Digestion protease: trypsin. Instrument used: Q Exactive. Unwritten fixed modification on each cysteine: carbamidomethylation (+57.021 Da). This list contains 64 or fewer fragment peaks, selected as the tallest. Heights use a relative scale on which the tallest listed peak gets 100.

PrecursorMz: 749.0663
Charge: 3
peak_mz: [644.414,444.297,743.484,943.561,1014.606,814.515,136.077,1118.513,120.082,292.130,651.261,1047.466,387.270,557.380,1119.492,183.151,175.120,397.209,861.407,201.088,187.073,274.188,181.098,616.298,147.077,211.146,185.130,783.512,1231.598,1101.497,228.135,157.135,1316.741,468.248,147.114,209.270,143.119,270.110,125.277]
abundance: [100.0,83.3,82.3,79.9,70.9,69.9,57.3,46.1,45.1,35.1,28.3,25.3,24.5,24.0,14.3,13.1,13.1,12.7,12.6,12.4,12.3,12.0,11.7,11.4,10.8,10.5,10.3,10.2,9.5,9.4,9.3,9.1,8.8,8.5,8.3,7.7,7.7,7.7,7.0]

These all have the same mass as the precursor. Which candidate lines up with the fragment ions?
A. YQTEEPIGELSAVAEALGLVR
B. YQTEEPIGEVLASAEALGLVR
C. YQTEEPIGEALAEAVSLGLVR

C. The number of matched b and y ions is 9 for A, 9 for B and 16 for C.

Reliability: 0.99
Peak annotations: 175.12 y1; 274.19 y2; 387.27 y3; 444.30 y4; 557.38 y5; 644.41 y6; 743.48 y7; 814.52 y8; 943.56 y9; 1014.61 y10; 292.13 b2; 651.26 b5; 861.41 b7; 1047.47 b9; 1118.51 b10; 1231.60 b11; 1101.50 b10-NH3; 157.14 internal AL-CO; 183.15 internal PI-CO; 185.13 internal AL; 187.07 internal GE; 201.09 internal EA; 211.15 internal PI; 397.21 internal EPIG; 468.25 internal PIGEA; 136.08 imm. Y